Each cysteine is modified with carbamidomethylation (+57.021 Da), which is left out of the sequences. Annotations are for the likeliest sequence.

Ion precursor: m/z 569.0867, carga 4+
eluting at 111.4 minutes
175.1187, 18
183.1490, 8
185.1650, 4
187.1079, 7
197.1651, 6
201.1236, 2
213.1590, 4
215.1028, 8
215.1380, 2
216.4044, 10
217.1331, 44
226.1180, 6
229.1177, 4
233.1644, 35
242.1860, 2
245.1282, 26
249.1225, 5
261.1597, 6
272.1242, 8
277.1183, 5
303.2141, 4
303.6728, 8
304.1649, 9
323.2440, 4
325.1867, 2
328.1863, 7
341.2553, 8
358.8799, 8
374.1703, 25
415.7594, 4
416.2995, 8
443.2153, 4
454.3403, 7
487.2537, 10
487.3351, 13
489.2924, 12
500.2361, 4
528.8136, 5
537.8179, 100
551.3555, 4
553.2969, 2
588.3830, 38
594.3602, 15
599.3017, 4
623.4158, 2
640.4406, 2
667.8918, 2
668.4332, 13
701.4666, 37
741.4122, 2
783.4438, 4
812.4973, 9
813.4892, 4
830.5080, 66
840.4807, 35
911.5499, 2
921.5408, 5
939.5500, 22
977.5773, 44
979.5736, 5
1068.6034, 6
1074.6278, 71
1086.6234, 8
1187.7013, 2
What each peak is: y1 (175.1187) | y2 (303.2141) | y3 (416.2995) | y4 (487.3351) | y5 (588.3830) | y6 (701.4666) | y7 (830.5080) | y7^2 (415.7594) | y8 (977.5773) | y8^2 (489.2924) | y9 (1074.6278) | y9^2 (537.8179) | y9^3 (358.8799) | y10^2 (594.3602) | y11^2 (667.8918) | b2 (242.1860) | b3 (341.2553) | b4 (454.3403) | b6 (668.4332) | b8 (840.4807) | b9 (939.5500) | b10 (1086.6234) | y7-H2O (812.4973) | y7-NH3 (813.4892) | y9-H2O^2 (528.8136) | b3-H2O (323.2440) | b5-H2O (551.3555) | b9-H2O (921.5408) | b10-H2O (1068.6034) | a6 (640.4406) | a9 (911.5499) | internal IV-CO (185.1650) | internal DV-CO (187.1079) | internal LD-CO (201.1236) | internal IV (213.1590) | internal DV (215.1028) | internal LT (215.1380) | internal PF-CO (217.1331) | internal LD (229.1177) | internal FL-CO (233.1644) | internal PF (245.1282) | internal FE-CO (249.1225) | internal FL (261.1597) | internal VDG (272.1242) | internal FE (277.1183) | internal GVF (304.1649) | internal VLD (328.1863) | internal PFE (374.1703) | internal LDVD (443.2153) | internal LPFE (487.2537)
Likeliest peptide: KIVLDVDGVFLPFELTAIKR (very high)
Molecular formula: C108H177N25O28
Calculated mass: 2272.3195 Da
Error: -0.8 ppm
Explained intensity: 92%
Bonds covered: 16 of 19
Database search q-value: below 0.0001
Observed mass: 2272.318 Da

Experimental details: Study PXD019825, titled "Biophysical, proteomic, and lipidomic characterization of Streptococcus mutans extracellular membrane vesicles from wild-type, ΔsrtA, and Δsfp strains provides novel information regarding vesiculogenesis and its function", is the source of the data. Sampled organism(s): Streptococcus mutans serotype C. Experimental condition: material: cytoplasmic membrane; medium: Terleckyj defined medium; genotype: wild type. Proteolysis was carried out with trypsin. The instrument in this experiment was Q Exactive HF.